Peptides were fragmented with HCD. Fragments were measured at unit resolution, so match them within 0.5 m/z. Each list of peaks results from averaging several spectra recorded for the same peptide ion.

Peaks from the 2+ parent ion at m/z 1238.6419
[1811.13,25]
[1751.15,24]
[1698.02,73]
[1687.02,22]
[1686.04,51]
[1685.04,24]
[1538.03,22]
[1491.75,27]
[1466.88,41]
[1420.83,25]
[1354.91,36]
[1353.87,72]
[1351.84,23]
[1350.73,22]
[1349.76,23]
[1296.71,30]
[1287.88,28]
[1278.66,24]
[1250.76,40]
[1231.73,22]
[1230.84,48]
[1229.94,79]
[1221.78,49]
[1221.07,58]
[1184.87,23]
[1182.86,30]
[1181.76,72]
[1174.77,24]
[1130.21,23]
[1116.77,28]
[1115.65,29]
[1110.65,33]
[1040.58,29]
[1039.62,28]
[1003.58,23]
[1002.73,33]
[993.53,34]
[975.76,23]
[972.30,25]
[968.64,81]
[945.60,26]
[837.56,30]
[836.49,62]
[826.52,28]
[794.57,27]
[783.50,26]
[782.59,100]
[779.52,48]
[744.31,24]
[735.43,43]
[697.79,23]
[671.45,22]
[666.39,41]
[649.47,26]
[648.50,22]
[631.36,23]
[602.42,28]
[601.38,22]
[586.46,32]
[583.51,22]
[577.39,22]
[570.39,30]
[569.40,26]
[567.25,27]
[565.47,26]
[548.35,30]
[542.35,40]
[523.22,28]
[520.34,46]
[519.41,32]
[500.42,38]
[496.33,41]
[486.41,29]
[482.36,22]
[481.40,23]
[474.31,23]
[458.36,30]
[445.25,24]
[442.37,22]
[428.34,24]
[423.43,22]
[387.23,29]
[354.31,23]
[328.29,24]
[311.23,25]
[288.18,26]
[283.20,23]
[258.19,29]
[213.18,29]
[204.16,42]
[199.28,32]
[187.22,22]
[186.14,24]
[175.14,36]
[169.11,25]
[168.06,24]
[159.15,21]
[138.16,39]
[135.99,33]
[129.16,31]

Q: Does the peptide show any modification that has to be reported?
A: Yes, specifically carbamidomethylation on C8.

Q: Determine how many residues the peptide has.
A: 23 residues in total.

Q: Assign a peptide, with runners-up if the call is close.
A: QIEGHTIC[+57.0215]ALGDAAAWPVQGLIR 99%

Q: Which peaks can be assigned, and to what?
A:
- 175.14: y1
- 288.18: y2
- 458.36: y4
- 586.46: y5
- 782.59: y7
- 968.64: y8
- 1039.62: y9
- 1110.65: y10
- 1181.76: y11
- 1296.71: y12
- 1353.87: y13
- 1466.88: y14
- 1538.03: y15
- 1698.02: y16
- 1811.13: y17
- 1174.77: y22²⁺
- 428.34: b4
- 565.47: b5
- 666.39: b6
- 779.52: b7
- 569.40: y5-NH3
- 354.31: b3-NH3
- 548.35: b5-NH3
- 993.53: b9-NH3
- 1278.66: b12-NH3
- 1349.76: b13-NH3
- 1491.75: b15-NH3
- 648.50: b12²⁺ or b6-H2O
- 1229.94: parent-H2O²⁺
- 159.15: imm(W)
- 783.50: y7 iso1
- 1182.86: y11 iso1
- 1350.73: b13-NH3 iso1
- 1354.91: y13 iso1

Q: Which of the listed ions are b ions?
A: b4, b5, b6 and b7.

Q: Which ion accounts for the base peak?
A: m/z 782.59 is assigned as y7, that is, the last 7 residues (PVQGLIR), charge 1+.